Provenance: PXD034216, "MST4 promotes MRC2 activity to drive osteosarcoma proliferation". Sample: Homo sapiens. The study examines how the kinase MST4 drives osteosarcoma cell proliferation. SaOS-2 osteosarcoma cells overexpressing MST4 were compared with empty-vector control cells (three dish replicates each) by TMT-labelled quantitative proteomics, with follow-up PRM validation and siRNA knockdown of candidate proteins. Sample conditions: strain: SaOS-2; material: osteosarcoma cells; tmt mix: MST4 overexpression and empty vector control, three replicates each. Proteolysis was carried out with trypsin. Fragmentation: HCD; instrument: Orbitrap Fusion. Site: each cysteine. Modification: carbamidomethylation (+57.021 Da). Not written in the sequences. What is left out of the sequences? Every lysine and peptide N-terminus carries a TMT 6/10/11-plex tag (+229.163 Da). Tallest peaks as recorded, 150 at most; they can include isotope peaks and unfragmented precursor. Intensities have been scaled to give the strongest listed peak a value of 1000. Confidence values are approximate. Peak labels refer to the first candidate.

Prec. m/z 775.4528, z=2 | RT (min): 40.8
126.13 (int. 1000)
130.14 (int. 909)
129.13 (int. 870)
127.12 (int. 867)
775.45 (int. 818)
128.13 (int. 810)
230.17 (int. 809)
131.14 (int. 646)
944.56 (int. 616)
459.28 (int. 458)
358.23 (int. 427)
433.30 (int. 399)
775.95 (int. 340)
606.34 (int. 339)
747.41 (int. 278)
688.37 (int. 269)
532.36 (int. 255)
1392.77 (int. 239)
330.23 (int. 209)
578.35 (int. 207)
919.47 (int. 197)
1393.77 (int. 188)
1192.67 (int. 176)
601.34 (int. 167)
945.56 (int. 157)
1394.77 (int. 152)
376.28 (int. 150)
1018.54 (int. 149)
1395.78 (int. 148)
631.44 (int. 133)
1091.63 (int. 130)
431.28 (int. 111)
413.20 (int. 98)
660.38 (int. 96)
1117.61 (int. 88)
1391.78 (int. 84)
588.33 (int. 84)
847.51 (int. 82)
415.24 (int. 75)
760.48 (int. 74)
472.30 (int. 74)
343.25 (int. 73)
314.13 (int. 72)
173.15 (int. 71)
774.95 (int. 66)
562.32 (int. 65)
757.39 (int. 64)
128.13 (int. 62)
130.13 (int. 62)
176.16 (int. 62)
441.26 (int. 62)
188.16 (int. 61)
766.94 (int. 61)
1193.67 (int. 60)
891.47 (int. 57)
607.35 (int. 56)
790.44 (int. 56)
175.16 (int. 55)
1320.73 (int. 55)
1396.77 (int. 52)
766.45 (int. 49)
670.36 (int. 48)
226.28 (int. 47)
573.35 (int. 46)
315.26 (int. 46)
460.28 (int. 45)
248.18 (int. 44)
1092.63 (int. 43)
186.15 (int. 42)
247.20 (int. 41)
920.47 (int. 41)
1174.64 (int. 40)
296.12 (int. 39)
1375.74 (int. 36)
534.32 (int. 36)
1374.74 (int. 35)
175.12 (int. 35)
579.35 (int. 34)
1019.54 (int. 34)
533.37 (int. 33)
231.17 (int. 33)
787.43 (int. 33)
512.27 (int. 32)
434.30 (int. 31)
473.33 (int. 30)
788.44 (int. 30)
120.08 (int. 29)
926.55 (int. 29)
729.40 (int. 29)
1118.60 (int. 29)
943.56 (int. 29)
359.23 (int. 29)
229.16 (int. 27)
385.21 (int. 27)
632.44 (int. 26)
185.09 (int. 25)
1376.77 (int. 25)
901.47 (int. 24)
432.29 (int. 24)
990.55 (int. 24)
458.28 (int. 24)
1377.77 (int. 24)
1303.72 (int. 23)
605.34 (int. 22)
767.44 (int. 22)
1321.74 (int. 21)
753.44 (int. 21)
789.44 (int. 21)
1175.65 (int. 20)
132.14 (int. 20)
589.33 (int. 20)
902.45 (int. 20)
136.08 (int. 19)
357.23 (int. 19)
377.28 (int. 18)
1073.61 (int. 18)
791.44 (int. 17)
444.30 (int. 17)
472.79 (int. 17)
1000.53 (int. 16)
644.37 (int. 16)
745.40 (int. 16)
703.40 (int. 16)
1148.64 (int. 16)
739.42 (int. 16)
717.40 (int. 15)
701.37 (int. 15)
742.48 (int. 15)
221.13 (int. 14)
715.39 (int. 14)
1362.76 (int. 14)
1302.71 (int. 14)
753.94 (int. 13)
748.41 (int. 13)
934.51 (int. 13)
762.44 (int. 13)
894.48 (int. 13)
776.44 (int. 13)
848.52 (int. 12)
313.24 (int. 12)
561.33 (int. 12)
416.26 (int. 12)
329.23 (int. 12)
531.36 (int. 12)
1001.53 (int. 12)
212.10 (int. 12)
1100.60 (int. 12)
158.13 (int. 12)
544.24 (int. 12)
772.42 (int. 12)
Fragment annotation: y(1) at 376.28, y(2) at 433.30, y(3) at 532.36, y(4) at 631.44, y(5) at 760.48, y(6) at 847.51, y(7) at 944.56, y(7) 2+ at 472.79, y(8) at 1091.63, y(9) at 1192.67, b(1) at 358.23, b(2) at 459.28, b(3) at 606.34, b(4) at 703.40, b(6) at 919.47, b(7) at 1018.54, b(8) at 1117.61, y(7)-H2O at 926.55, y(8)-H2O at 1073.61, b(2)-H2O at 441.26, b(3)-H2O at 588.33, b(5)-H2O at 772.42, b(6)-H2O at 901.47, b(7)-H2O at 1000.53, a(1) at 330.23, a(2) at 431.28, a(3) at 578.35, a(6) at 891.47, a(7) at 990.55, p-H2O 2+ at 766.45, p-NH3 2+ at 766.94, p 2+ at 775.45, internal PS at 185.09, internal PSE-H2O at 296.12, internal PSE at 314.13, internal EVVG at 385.21, internal PSEV at 413.20, internal PSEVV at 512.27, F immonium at 120.08, whole tag at 230.17, tag reporter at 126.13, tag reporter at 127.12, tag reporter at 128.13, tag reporter at 128.13, tag reporter at 129.13, tag reporter at 130.13, tag reporter at 130.14, tag reporter at 131.14, tag reporter isotope at 132.14, whole tag isotope at 231.17, b(1) isotope at 359.23, y(1) isotope at 377.28, y(2) isotope at 434.30, b(2) isotope at 460.28, y(3) isotope at 533.37, a(3) isotope at 579.35, b(3) isotope at 607.35, y(4) isotope at 632.44, p-NH3 2+ isotope at 767.44, p 2+ isotope at 775.95, y(6) isotope at 848.52, b(6) isotope at 920.47, y(7) isotope at 945.56, b(7)-H2O isotope at 1001.53, b(7) isotope at 1019.54, y(8) isotope at 1092.63, b(8) isotope at 1118.60, y(9) isotope at 1193.67
Matches:
1. QTFPSEVVGK (confidence 99%)
Modified residues: only the fixed ones
Chemical formula: C65[13C]8H118N14[15N]2O20
Mass error: -0.4 ppm
Explained intensity: 77%
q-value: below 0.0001
Measured neutral mass: 1548.891 Da
Order not shown by the fragments: none